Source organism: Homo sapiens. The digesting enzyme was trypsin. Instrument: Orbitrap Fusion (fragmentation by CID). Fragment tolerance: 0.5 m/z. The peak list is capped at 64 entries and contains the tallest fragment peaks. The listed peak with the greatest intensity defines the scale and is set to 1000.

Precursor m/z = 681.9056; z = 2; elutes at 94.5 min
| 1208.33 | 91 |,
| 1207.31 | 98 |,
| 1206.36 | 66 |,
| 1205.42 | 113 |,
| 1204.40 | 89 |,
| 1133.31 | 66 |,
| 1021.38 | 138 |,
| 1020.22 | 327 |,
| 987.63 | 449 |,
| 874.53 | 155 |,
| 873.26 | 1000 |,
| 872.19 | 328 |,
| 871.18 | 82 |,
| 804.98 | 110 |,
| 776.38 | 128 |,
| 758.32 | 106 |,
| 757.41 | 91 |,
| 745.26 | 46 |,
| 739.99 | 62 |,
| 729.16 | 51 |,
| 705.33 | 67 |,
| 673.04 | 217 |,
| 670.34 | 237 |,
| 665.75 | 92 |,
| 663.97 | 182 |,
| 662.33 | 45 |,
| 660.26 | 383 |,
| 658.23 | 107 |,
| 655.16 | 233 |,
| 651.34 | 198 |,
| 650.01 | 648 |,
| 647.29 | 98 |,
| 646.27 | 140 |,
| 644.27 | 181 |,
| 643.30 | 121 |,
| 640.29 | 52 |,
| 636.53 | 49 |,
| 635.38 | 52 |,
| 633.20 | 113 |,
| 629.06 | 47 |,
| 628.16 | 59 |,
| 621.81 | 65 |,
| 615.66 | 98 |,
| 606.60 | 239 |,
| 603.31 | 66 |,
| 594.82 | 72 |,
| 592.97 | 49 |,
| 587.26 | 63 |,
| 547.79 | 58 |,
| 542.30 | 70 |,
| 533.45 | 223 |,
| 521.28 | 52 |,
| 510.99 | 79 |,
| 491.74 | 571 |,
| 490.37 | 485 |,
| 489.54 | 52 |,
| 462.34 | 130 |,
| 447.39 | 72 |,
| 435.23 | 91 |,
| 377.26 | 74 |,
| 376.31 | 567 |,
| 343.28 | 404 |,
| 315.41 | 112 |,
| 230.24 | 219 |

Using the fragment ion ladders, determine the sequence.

Precursor at m/z 681.9056 and 2+, hence neutral mass 1361.797 Da.

y-ion series, C-terminus onward, starting at 19.018 (water plus a proton):
y1 376.31: +357.29 = K(+229.16)
y3 606.60: +230.29 = a gap that may be D + D, or E + T, or M + V (this step gives no order)
y4 705.33: +98.73 = V
y5 776.38: +71.05 = A
y6 873.26: +96.88 = P
Intact peptide (MH+) less the final y ion: 489.54 = a gap that may be E + M, or F + L/I, or L/I + M(+15.99), or P + Y, after taking off the terminal +229.16 (this step gives no order)

b ladder from the N-terminus, baseline proton = 1.007:
b1 343.28: +342.27 = L/I with the terminal +229.16
b2 490.37: +147.09 = F
b3 587.26: +96.89 = P
b4 658.23: +70.97 = A
b5 757.41: +99.18 = V
b7 987.63: +230.22 = a gap that may be D + D, or E + T, or M + V (this step gives no order)
Delta mass, final b ion to full peptide (MH+ minus water): 357.16 = K(+229.16)

Reading, N- to C-terminus: (+229.16)-LFPAV{230.22}K(+229.16) (unresolved stretches are given as masses). L stands for leucine or isoleucine, which have the same mass.

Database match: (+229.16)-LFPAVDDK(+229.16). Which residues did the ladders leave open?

The gap of 230.22 is DD, calculated 230.054.
The whole peptide comes to 1361.796 Da, against 1361.797 measured.

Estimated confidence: 99%
Interpreted peaks: 376.31 [y1]; 606.60 [y3]; 705.33 [y4]; 776.38 [y5]; 873.26 [y6]; 510.99 [y7^2]; 343.28 [b1]; 490.37 [b2]; 587.26 [b3]; 658.23 [b4]; 757.41 [b5]; 987.63 [b7]; 640.29 [b4-18]; 315.41 [a1]; 462.34 [a2]; 673.04 [precursor-18^2]; 377.26 [y1 13C]